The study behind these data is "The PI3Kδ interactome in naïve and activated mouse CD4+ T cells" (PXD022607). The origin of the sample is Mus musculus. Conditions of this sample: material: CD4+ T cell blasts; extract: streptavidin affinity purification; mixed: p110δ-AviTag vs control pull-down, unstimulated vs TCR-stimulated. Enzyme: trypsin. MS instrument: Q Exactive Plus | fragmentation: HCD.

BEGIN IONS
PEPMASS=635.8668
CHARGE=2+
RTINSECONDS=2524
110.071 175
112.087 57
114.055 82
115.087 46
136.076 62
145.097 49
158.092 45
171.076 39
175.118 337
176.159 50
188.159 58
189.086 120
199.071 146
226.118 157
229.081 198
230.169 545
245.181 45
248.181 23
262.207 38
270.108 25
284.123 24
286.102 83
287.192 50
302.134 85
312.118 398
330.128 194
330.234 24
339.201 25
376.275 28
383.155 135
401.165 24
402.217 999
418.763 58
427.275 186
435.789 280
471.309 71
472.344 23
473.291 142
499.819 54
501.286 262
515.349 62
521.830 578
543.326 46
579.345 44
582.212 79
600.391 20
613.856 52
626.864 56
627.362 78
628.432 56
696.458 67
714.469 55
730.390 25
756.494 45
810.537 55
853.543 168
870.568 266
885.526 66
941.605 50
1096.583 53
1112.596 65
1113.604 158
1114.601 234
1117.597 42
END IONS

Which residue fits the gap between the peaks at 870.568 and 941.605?
Difference 71.037, in line with alanine (A) (residue mass 71.037).

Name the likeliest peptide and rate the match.
[Acetyl]-ADTAPQLK[TMT6plex]R (prob. 99%)

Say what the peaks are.
y7 2+ (521.830) | cleaved tag (230.169) | b3-H2O (312.118) | y1 (175.118) | y5 2+ (435.789) | y5 (870.568) | b2 (229.081) | b3 (330.128) | y5-NH3 2+ (427.275) | y5-NH3 (853.543) | int. PQ (226.118) | b4-H2O (383.155) | a3 (302.134) | b1 (114.055) | precursor-NH3 2+ (627.362) | y6 2+ (471.309) | int. PQLK[TMT6plex] (696.458) | y2-NH3 (515.349) | imm R-NH3 (112.087) | y3-NH3 (628.432) | precursor-H2O 2+ (626.864) | y6 (941.605) | y4-NH3 (756.494) | y1-NH3 (158.092) | y8 2+ (579.345) | int. PQL (339.201) | b4 (401.165)

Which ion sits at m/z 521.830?
Peak at m/z 521.830, assigned y7 2+: the last 7 residues (TAPQLKR), charge 2+.

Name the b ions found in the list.
b1, b2, b3 and b4.

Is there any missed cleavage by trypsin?
1 (after K8).

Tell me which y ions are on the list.
y1, y5, y6, y7 and y8.